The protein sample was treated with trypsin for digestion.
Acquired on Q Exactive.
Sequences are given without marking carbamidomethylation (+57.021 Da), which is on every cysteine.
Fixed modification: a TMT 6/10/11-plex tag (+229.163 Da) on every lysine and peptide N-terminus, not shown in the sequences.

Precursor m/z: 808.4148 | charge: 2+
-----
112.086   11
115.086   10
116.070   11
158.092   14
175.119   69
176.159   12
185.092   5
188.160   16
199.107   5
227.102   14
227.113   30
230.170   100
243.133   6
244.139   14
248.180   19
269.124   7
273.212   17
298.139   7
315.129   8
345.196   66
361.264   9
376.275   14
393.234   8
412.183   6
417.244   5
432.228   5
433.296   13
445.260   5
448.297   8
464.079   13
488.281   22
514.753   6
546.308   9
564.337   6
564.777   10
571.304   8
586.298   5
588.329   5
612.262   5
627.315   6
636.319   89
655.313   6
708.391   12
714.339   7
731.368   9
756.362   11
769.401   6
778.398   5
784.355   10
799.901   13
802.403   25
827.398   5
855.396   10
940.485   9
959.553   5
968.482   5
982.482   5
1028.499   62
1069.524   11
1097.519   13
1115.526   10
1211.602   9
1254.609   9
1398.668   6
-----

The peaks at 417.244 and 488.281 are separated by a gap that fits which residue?
The interval measures 71.037 and matches alanine (A), residue mass 71.037.

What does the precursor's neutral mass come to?
Neutral mass: 1614.815 Da; formula: (m/z − 1.00728) × 2.

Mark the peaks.
- imm. R-NH3, 112.09
- y1-NH3, 158.09
- y1, 175.12
- internal-PE-CO, 199.11
- internal-PE, 227.10
- tag ion, 230.17
- internal-LE, 243.13
- internal-SR, 244.14
- internal-PEA, 298.14
- internal-EAN, 315.13
- b1, 345.20
- internal-PEAN, 412.18
- y3, 417.24
- b2, 432.23
- y4, 488.28
- y9++, 514.75
- b8++, 564.78
- b3-NH3, 571.30
- b3, 588.33
- internal-PEANEA, 612.26
- y11-H2O++, 627.32
- y11++, 636.32
- y6-NH3, 714.34
- y6, 731.37
- p-NH3++, 799.90
- y7, 802.40
- b7-NH3, 982.48
- y9, 1028.50
- y11-NH3, 1254.61

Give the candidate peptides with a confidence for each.
1. N(deam)SRPEANEALER - near certain, 99%